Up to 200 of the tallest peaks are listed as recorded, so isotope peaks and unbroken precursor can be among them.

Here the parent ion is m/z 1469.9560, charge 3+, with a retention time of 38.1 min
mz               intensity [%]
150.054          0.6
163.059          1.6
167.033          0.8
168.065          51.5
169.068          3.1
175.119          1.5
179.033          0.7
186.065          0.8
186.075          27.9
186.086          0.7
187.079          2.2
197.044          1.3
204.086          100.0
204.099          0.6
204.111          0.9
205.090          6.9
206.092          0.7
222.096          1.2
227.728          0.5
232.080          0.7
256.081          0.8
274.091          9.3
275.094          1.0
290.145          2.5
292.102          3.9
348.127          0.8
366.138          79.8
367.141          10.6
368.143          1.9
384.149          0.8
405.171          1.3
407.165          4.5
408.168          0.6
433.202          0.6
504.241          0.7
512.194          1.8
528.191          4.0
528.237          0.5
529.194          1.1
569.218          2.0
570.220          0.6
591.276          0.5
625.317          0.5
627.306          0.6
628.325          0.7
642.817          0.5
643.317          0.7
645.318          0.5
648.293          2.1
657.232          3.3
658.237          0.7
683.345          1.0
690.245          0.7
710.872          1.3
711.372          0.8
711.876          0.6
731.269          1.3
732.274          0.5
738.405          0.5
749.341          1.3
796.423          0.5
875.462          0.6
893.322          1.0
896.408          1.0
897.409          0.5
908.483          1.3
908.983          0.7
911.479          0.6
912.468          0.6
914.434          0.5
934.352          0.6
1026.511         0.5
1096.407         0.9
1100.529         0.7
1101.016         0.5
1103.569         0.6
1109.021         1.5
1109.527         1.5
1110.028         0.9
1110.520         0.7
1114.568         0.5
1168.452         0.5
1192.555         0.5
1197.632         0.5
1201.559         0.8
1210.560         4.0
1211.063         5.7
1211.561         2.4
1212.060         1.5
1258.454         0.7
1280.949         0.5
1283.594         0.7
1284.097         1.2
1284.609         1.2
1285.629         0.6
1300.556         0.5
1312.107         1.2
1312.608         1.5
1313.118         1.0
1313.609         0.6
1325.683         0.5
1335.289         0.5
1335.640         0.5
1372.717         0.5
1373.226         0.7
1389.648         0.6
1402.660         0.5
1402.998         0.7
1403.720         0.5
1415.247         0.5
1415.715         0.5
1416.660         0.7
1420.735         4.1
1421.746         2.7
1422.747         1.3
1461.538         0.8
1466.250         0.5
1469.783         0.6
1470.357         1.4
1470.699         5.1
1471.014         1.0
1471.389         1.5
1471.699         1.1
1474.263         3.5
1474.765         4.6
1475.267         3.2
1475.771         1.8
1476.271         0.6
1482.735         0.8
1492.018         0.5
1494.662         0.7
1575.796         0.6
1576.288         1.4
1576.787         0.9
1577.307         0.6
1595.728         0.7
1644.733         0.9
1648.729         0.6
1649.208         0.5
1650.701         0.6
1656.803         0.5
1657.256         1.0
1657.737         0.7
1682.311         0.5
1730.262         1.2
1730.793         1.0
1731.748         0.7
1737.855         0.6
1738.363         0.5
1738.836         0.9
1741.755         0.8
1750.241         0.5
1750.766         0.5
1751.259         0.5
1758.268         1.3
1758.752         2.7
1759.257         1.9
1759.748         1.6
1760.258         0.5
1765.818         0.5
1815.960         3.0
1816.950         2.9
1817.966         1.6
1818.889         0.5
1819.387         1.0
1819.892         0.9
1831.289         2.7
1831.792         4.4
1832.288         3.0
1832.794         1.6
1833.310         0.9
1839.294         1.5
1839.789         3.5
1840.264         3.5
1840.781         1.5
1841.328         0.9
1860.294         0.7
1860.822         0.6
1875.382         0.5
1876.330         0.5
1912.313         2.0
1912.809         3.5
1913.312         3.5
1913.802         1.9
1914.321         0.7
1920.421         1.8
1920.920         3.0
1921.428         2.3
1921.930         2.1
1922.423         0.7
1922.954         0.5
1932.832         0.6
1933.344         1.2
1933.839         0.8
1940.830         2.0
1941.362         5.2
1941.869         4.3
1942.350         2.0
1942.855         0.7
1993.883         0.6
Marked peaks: 175.119 (y1), 290.145 (y2), 405.171 (y3), 648.293 (y6), 749.341 (y7), 896.408 (y8), 168.065 (HexNAc-2H2O oxonium), 186.075 (HexNAc-H2O oxonium), 204.086 (HexNAc oxonium), 274.091 (NeuAc-H2O oxonium), 292.102 (NeuAc oxonium), 366.138 (HexHexNAc oxonium), 512.194 (HexHexNAcFuc oxonium), 528.191 (Hex2HexNAc oxonium), 657.232 (HexHexNAcNeuAc oxonium), 1109.021 (Y0(2+)), 1210.560 (Y1(2+)), 1312.107 (Y2(2+)), 169.068 (HexNAc-2H2O oxonium isotope), 187.079 (HexNAc-H2O oxonium isotope), 205.090 (HexNAc oxonium isotope), 206.092 (HexNAc oxonium 2nd isotope), 275.094 (NeuAc-H2O oxonium isotope), 367.141 (HexHexNAc oxonium isotope), 368.143 (HexHexNAc oxonium 2nd isotope), 529.194 (Hex2HexNAc oxonium isotope), 658.237 (HexHexNAcNeuAc oxonium isotope), 897.409 (y8 isotope), 1109.527 (Y0(2+) isotope), 1110.028 (Y0(2+) 2nd isotope), 1211.063 (Y1(2+) isotope), 1211.561 (Y1(2+) 2nd isotope), 1212.060 (Y1(2+) 3rd isotope), 1312.608 (Y2(2+) isotope), 1313.118 (Y2(2+) 2nd isotope), 1313.609 (Y2(2+) 3rd isotope)
Likeliest peptide: SLGSGGSVSQLFSN(HexNAc4Hex4Fuc1NeuAc2)FTGSVDDR as its M+2 isotope
Posterior probability: 0.90
Explained intensity: 64%
Cleavages seen: 6 of 21
Precursor neutral mass: 4406.846 Da (M+2 peak)
Order not shown by the fragments: S1-N14, G17-V19

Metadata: enzyme=trypsin. Fragmentation type: HCD.